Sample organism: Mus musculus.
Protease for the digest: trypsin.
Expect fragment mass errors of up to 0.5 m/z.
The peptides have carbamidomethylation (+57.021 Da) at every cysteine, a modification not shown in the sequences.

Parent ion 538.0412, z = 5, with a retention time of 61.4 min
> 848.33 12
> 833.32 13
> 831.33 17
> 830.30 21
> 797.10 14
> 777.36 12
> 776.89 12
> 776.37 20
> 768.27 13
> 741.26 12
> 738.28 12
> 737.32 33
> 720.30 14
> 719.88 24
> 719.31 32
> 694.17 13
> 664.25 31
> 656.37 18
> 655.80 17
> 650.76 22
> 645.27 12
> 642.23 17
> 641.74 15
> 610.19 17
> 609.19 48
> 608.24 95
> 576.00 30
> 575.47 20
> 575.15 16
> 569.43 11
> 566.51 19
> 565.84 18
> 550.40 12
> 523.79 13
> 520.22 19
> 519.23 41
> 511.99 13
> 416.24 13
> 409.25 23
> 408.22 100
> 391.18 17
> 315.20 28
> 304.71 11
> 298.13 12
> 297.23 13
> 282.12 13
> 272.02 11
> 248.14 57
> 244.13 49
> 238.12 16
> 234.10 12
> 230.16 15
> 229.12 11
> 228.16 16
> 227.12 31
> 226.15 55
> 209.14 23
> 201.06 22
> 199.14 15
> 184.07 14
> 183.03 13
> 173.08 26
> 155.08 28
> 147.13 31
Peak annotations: 147.13 y1, 248.14 y2, 408.22 y3, 608.24 y5, 737.32 y6, 244.13 b2, 315.20 b3, 416.24 b4, 282.12 b5²⁺, 523.79 b9²⁺, 655.80 b11²⁺, 719.88 b12²⁺, 776.37 b13²⁺, 230.16 y2-H2O, 519.23 y4-H2O, 848.33 y7-H2O, 226.15 b2-H2O, 409.25 y3 iso1, 609.19 y5 iso1, 738.28 y6 iso1
Sequences that fit:
1) DKATFGCHETYKLDGPEEAECTK | 0.99
Calculated mass: 2685.1687 Da
Mass error: +0.3 ppm
Bond coverage: 13 of 22